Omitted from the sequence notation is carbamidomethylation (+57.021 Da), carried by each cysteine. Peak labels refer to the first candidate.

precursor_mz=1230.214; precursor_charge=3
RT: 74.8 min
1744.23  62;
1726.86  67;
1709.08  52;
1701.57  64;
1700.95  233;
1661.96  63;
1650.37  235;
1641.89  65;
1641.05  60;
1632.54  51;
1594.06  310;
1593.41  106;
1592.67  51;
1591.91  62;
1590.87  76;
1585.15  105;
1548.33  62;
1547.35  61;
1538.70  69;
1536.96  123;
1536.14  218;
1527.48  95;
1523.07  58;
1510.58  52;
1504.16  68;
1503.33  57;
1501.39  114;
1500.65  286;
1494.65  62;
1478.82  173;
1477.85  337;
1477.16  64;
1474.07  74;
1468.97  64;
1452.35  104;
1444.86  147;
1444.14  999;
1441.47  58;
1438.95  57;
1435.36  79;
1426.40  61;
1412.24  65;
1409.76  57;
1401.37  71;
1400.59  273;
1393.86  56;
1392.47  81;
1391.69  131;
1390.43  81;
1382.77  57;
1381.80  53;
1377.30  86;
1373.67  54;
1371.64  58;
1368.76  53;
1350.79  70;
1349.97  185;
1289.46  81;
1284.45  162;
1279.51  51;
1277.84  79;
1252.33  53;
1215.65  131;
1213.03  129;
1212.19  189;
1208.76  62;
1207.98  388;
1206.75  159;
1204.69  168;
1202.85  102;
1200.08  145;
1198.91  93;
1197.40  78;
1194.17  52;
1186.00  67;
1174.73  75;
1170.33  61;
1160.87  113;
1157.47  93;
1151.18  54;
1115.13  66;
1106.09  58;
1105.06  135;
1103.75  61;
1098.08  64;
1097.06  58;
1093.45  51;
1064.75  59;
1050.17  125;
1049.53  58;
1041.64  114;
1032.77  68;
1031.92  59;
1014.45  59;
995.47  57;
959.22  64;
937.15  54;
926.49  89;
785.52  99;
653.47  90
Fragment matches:
| m/z | ion |
|---|---|
| 1049.53 | b20++ |
| 1105.06 | y19++ |
| 1284.45 | y22++ |
| 1349.97 | y23++ |
| 1381.80 | b25++ |
| 1391.69 | y11+ |
| 1400.59 | y24++ |
| 1444.14 | y25++ |
| 1500.65 | y26++ |
| 1536.14 | y27++ |
| 1547.35 | b28++ |
| 1594.06 | y28++ |
| 1650.37 | y29++ |
| 1700.95 | y30++ or b31++ |
Putative IDs:
1. NSSTIDALSTMVMEGSM[+15.9949]VKVISWYDN[+0.9840]ESGYSNR, 0.15
2. NSSTIDALSTMVM[+15.9949]EGSMVKVISWYDN[+0.9840]ESGYSNR, 0.10
3. NSSTIDALSTMVM[+15.9949]EGSMVKVISWYDNESGYSN[+0.9840]R, 0.05
4. another sequence or form, 0.70
The site of the modification is ambiguous.
Observed mass: 3687.620 Da

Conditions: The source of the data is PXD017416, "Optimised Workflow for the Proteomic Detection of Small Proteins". Origin (species): Bacillus subtilis subsp. subtilis str. 168. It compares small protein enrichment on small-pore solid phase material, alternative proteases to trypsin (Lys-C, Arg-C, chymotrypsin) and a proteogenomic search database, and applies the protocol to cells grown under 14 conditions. Experimental condition: strain: 168 trp+; material: cells (intracellular proteins); extract: Arg-C digest; method: LTQ Orbitrap Elite, CID. The proteins were cleaved with trypsin. For these spectra the fragmentation method was CID. Fragment m/z values are accurate only to about 0.5.